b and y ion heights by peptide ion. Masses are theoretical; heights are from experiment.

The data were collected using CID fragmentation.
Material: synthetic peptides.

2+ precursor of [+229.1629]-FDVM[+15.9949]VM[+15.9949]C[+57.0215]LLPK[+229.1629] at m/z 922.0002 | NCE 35
- 473.328   100 [y2]
- 1370.672   34 [b9]
- 492.266   31 [b2]
- 859.527   14 [y5]
- 376.276   11 [y1]
- 586.413   11 [y3]
- 591.334   11 [b3]
- 837.438   11 [b5]
- 377.239   9 [b1]
- 738.369   9 [b4]
- 1257.588   9 [b8]
- 699.497   6 [y4]
- 733.885   6 [y10(2+)]
- 1006.563   6 [y6]
- 1351.735   6 [y9]
- 984.473   3 [b6]
- 1105.631   3 [y7]
- 1252.667   3 [y8]
- 1466.762   3 [y10]

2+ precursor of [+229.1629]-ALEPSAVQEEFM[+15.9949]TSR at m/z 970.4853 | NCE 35
- 543.334   100 [b3]
- 1397.637   88 [y12]
- 414.291   25 [b2]
- 897.524   25 [b7]
- 1283.668   25 [b10]
- 301.207   12 [b1]
- 798.456   12 [b6]
- 1154.625   12 [b9]

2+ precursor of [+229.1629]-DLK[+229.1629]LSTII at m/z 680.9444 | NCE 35
- 558.855   100 [b6(2+)]
- 615.397   64 [b7(2+)]
- 508.331   21 [b5(2+)]
- 464.815   16 [b4(2+)]
- 508.849   13 [y7(2+)]
- 345.197   12 [b1]
- 1016.692   12 [y7]
- 903.608   5 [y6]
- 458.281   3 [b2]
- 815.539   3 [b3]
- 346.234   2 [y3]
- 928.623   2 [b4]
- 1015.655   2 [b5]
- 1116.703   2 [b6]

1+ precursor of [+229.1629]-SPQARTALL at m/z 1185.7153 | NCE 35
- 1054.621   100 [b8]
- 869.520   51 [y8]
- 769.452   39 [b5]
- 941.537   25 [b7]
- 613.351   24 [b4]
- 542.314   23 [b3]
- 870.500   21 [b6]
- 644.409   10 [y6]
- 573.372   6 [y5]
- 772.468   3 [y7]
- 414.255   1 [b2]

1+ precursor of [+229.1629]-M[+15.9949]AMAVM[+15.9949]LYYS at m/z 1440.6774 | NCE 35
- 1335.635   100 [b9]
- 1172.572   92 [b8]
- 1009.508   42 [b7]
- 749.389   35 [b5]
- 896.424   22 [b6]
- 650.320   14 [b4]
- 579.283   8 [b3]
- 432.177   2 [y3]
- 1064.479   1 [y9]